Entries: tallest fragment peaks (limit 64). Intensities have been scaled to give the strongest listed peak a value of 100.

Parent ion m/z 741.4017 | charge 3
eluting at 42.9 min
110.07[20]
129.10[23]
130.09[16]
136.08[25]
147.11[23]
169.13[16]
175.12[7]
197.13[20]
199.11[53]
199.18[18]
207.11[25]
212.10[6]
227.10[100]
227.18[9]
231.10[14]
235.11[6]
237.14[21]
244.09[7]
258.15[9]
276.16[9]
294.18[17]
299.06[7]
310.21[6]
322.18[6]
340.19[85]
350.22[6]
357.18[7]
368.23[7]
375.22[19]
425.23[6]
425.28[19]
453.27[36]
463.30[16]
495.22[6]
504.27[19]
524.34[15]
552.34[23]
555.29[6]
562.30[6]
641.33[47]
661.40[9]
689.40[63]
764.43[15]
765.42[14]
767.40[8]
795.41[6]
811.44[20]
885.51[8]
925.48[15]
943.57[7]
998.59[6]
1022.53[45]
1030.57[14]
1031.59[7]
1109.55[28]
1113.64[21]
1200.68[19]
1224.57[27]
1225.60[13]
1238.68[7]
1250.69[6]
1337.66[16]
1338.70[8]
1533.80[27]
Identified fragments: [(147.11, "y(1)"), (276.16, "y(2)"), (375.22, "y(3)"), (504.27, "y(4)"), (641.33, "y(5)"), (811.44, "y(7)"), (925.48, "y(8)"), (1022.53, "y(9)"), (1109.55, "y(10)"), (555.29, "y(10)^2+"), (1224.57, "y(11)"), (1337.66, "y(12)"), (1533.80, "y(14)"), (767.40, "y(14)^2+"), (227.10, "b(2)"), (340.19, "b(3)"), (453.27, "b(4)"), (552.34, "b(5)"), (689.40, "b(6)"), (885.51, "b(8)"), (998.59, "b(9)"), (1113.64, "b(10)"), (1200.68, "b(11)"), (129.10, "y(1)-H2O"), (130.09, "y(1)-NH3"), (258.15, "y(2)-H2O"), (199.11, "a(2)"), (425.28, "a(4)"), (524.34, "a(5)"), (169.13, "int(PV-CO)"), (197.13, "int(PV)"), (199.18, "int(LI-CO)"), (212.10, "int(PN)"), (227.18, "int(LI)"), (237.14, "int(VH)"), (310.21, "int(PVL)"), (350.22, "int(IVH)"), (463.30, "int(LIVH)"), (495.22, "int(HEVE)"), (110.07, "imm. H")]
Proposed peptides:
- PELIVHPVLDSPNAVHEVEK (99%)
Formula: C100H160N26O31
Theoretical neutral mass: 2221.1743 Da
Matched intensity: 79%
Source protein: ATP-dependent (S)-NAD(P)H-hydrate dehydratase (NAXD, Q8IW45)
Protein's organism: Homo sapiens
Observed mass: 2221.183 Da

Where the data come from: Source organism: Homo sapiens. Fragmentation used: HCD.